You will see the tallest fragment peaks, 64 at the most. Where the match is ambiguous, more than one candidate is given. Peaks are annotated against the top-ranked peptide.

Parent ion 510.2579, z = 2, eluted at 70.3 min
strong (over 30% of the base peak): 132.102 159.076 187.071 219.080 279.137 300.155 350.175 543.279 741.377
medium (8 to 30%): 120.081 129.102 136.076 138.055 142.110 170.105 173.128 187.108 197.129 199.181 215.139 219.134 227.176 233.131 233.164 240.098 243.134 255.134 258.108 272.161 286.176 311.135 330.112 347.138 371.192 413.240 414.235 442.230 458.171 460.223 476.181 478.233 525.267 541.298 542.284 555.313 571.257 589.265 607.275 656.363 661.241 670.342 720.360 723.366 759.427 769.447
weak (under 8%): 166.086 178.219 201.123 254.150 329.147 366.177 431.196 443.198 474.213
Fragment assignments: 132.10 (y1), 279.14 (y2), 350.18 (y3), 478.23 (y4), 607.28 (y5), 720.36 (y6), 187.07 (b2), 300.16 (b3), 413.24 (b4), 542.28 (b5), 670.34 (b6), 741.38 (b7), 215.14 (y2-CH4SO), 286.18 (y3-CH4SO), 414.24 (y4-CH4SO), 460.22 (y4-H2O), 543.28 (y5-CH4SO), 589.27 (y5-H2O), 656.36 (y6-CH4SO), 769.45 (y7-CH4SO), 723.37 (b7-H2O), 159.08 (a2), 272.16 (a3), 199.18 (int(LL-CO)), 219.08 (int(AM[Oxidation])), 227.18 (int(LL)), 240.10 (int(EQ-H2O)), 243.13 (int(LE)), 258.11 (int(EQ)), 311.14 (int(EQA-H2O)), 329.15 (int(EQA)), 347.14 (int(QAM[Oxidation])), 371.19 (int(LEQ)), 442.23 (int(LEQA)), 476.18 (int(EQAM[Oxidation]))
Proposed peptide: DALLEQAM[Oxidation]I [confident, 99%]
Mods: oxidation on M8
Chemical formula: C43H74N10O16S
Calculated monoisotopic mass: 1018.5005 Da
Species: Homo sapiens
Neutral mass: 1018.501 Da
Order not shown by the fragments: D1-A2

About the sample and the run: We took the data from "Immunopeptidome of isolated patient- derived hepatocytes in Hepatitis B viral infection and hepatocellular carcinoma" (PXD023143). Organism(s): Homo sapiens. Recorded for this sample: extract: HLA-I bound peptides (immunoprecipitation). The workflow contained no protease digestion step. The peptide ions were fragmented by HCD; the mass spectrometer was Orbitrap Fusion Lumos.